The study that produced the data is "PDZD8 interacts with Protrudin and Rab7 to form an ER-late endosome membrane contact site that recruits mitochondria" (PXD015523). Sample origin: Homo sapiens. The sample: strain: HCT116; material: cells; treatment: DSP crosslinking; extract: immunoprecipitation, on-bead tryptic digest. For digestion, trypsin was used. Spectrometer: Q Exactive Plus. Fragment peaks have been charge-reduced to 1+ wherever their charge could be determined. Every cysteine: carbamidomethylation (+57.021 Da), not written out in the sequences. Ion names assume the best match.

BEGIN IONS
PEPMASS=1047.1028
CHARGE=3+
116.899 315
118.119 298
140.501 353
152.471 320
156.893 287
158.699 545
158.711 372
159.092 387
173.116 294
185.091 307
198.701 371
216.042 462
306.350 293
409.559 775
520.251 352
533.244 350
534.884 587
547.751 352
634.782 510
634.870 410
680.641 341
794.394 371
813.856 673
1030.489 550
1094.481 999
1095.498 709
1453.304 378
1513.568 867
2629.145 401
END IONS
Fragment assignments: {"159.092": "imm W", "520.251": "y4", "547.751": "y9++", "813.856": "y15++", "1030.489": "y9-CH4SO", "1094.481": "y9", "1513.568": "b12"}
Interpretation: TRDGSDYEGWCWPGSAGYPDFTNPTM(ox)R
ID confidence: 60%